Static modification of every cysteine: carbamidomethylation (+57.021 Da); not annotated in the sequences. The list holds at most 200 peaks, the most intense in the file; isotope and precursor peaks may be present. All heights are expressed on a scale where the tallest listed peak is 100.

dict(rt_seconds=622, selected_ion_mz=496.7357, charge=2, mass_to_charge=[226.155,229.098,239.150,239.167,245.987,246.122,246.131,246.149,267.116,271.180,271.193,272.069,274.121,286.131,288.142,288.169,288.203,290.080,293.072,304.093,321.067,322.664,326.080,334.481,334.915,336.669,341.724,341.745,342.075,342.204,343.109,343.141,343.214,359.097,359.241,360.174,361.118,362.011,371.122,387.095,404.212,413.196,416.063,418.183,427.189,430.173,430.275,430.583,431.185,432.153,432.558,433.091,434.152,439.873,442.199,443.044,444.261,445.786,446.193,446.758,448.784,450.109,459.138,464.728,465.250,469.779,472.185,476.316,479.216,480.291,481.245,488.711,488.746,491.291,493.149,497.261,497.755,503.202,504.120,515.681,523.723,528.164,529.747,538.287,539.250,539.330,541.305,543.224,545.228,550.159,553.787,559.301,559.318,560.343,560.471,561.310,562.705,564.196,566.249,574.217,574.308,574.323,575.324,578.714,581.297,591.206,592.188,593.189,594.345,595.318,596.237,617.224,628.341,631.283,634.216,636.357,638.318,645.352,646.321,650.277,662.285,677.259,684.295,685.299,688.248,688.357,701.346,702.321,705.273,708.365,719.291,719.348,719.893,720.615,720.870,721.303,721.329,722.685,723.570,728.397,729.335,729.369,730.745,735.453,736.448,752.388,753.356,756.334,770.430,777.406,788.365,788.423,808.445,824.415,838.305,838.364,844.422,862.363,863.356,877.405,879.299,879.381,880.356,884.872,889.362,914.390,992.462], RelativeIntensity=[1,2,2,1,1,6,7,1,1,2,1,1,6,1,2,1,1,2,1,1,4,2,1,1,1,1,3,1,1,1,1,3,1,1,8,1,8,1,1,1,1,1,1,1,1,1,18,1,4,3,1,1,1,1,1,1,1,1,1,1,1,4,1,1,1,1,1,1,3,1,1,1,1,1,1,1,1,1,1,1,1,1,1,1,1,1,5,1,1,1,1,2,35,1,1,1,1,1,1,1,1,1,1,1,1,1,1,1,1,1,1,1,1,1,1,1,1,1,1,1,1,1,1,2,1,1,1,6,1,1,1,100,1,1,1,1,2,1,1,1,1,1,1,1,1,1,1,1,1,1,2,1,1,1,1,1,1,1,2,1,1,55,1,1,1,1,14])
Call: LCCEAALR
Est. probability: 99%
Runners-up: none close
Modifications: only the fixed ones; Formula: C39H69N13O13S2; Theoretical neutral mass: 991.4579 Da; Mass error: -1.1 ppm; Bond coverage: 6 of 7; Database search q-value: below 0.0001; Protein match: ADP-dependent (S)-NAD(P)H-hydrate dehydratase (nnrD, B2URH2); Position in protein: 260-267; Taxon: Akkermansia muciniphila; Observed mass: 991.457 Da; Residues whose order the peaks leave open: L7-R8
Peak identities:
271.180  y2-NH3+
272.069  internal-CE-H2O
274.121  b2+
288.203  y2+
290.080  internal-CE
293.072  internal-CC-CO
321.067  internal-CC
343.109  internal-CEA-H2O
359.241  y3+
360.174  y6++
361.118  internal-CEA
430.275  y4+
431.185  y7-H2O++
432.153  internal-CEAA
434.152  b3+
450.109  internal-CCE
541.305  y5-H2O+
559.318  y5+
702.321  y6-NH3+
705.273  b6+
719.348  y6+
879.381  y7+
992.462  parent+

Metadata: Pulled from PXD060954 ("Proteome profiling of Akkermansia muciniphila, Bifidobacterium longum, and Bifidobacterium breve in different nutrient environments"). Sample: Akkermansia muciniphila ATCC BAA-835. The sample: strain: ATCC BAA-835; treatment: monoculture; medium: BHI base medium; material: cell pellet; time: 24 h. The peptides result from digestion with trypsin. MS used: timsTOF Pro.